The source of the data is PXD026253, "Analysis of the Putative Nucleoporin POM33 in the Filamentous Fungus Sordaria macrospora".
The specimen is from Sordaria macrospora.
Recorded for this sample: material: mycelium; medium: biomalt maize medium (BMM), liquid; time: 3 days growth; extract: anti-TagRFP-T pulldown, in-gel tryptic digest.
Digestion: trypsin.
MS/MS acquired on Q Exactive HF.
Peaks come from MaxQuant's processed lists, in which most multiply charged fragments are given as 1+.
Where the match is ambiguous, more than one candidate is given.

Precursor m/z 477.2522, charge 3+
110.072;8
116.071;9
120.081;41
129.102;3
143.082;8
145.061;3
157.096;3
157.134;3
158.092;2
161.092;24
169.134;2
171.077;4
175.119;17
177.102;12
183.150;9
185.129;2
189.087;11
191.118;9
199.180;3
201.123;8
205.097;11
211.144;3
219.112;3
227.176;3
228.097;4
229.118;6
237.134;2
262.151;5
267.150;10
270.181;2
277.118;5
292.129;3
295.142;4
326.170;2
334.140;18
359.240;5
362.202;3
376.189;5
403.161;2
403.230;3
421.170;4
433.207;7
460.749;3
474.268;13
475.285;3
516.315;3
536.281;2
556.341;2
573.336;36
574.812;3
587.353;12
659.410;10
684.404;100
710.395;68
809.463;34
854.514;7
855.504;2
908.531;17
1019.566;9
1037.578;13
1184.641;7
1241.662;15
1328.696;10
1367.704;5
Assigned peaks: y(1) +R 175.119 | y(3) +LD 403.230 | y(4) +L 516.315 | y(5) +G 573.336 | y(6) +H 710.395 | y(7) +V 809.463 | y(8) +V 908.531 | y(9) +E 1037.578 | y(10) +F 1184.641 | y(11) +G 1241.662 | y(12) +S 1328.696 | b(2) +TS 189.087 | y(1)-NH3 158.092 | y(9)-H2O 1019.566 | b(2)-H2O 171.077 | b(3)-H2O 228.097 | a(2) 161.092 | int. SG 145.061 | int. GF-CO 177.102 | int. LL-CO 199.180 | int. EV-CO 201.123 | int. GF 205.097 | int. LL 227.176 | int. EV 229.118 | int. VH 237.134 | int. FE 277.118 | int. SGF 292.129 | int. GFE 334.140 | int. FEV 376.189 | int. SGFE 421.170 | int. GFEV 433.207 | Imm-H 110.072 | Imm-F 120.081
Shortlist:
1. TSGFEVVHGLLDR	99%
Elemental formula: C63H100N18O20 | Error: -0.9 ppm | Cleavages seen: 11 of 12 | Source protein: phenylalanine--tRNA ligase (SMACR_05125, A0A8S8ZUV8) | Protein positions: 499-511 | Observed mass: 1428.735 Da